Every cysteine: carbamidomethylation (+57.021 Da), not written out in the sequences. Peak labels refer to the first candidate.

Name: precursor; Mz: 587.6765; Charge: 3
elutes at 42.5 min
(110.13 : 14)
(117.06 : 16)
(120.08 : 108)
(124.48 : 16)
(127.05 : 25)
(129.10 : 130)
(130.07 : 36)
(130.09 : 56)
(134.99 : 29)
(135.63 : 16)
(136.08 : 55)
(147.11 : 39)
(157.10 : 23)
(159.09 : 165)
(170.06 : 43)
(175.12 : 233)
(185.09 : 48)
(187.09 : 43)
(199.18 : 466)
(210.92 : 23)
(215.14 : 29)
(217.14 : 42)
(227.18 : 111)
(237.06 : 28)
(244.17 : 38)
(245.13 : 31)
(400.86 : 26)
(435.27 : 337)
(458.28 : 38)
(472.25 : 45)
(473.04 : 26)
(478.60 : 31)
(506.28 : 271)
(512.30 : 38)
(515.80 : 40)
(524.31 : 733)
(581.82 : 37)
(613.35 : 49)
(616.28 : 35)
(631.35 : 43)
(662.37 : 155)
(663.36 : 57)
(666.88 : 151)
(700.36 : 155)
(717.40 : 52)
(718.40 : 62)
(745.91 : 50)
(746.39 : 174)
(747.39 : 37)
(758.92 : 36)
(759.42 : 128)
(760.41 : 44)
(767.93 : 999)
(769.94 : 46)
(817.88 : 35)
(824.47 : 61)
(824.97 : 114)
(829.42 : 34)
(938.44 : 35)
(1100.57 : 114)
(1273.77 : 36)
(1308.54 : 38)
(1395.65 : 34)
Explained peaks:
ion	m/z
y1	175.12
y3	435.27
y8++	524.31
y9++	581.82
y10++	631.35
y11++	666.88
y12++	717.40
y12+++	478.60
y13++	767.93
y14++	824.47
b2	227.18
y6-NH3	746.39
y8-NH3++	515.80
y13-H2O++	758.92
y13-NH3++	759.42
a2	199.18
internal IT	215.14
F immonium	120.08
y14++ M+1	824.97
Potential peptides: {"IITTAVDKRVNDLFR": "99%"}
Modifications: none
Molecular formula: C78H133N23O23
Calculated monoisotopic mass: 1759.9945 Da
Precursor mass error: +7.5 ppm
Intensity explained: 62%
Backbone bonds with an ion: 9 of 14
Organism: Homo sapiens

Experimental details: Sample from Homo sapiens. Proteins were subjected to digestion with trypsin. Fragmentation by HCD.